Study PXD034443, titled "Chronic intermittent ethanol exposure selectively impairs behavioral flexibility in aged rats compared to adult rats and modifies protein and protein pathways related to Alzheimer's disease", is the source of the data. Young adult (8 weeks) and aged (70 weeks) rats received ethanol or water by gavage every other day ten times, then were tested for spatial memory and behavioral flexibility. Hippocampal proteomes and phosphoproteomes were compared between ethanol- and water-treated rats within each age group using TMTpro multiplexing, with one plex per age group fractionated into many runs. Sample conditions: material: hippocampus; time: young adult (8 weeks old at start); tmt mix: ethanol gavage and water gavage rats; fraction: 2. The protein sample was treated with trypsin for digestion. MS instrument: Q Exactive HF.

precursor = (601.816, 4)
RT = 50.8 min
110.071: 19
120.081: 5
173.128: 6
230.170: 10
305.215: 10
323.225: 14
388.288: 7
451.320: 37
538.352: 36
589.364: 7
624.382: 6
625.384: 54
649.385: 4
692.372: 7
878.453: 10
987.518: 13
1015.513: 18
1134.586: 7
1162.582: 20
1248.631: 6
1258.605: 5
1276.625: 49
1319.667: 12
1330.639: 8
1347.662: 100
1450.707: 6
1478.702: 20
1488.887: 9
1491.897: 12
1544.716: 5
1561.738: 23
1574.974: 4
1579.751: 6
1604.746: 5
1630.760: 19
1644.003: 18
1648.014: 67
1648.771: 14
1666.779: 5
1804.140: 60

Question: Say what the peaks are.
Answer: 451.320 y1 +K[TMTpro]; 538.352 y2 +S; 625.384 y3 +S; 649.385 b3 +TK[TMTpro]D; 878.453 b5 +ND; 1015.513 b6 +H; 1162.582 b7 +F; 1276.625 b8 +N; 1347.662 b9 +A; 1478.702 b10 +M; 1579.751 b11 +T; 1666.779 b12 +S; 1258.605 b8-H2O; 1330.639 b9-NH3; 1561.738 b11-H2O; 1648.771 b12-H2O; 987.518 a6; 1134.586 a7; 1248.631 a8; 1319.667 a9; 1450.707 a10; 110.071 Imm-H; 120.081 Imm-F; 305.215 cleaved tag

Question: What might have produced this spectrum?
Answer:
- TK[TMTpro]DNDHFNAMTSLSSK[TMTpro] (99%)

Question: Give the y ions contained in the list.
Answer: y1, y2 and y3.

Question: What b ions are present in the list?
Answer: b3, b5, b6, b7, b8, b9, b10, b11 and b12.

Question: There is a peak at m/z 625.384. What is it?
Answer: The annotation at m/z 625.384 is y3, which stands for the last 3 residues (SSK), charge 1+.

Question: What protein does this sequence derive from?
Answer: Vacuolar protein sorting 13 homolog A (Vps13a, A0A8I5ZVN0), residues 1915 to 1930 (other genes whose proteins hold it: 1).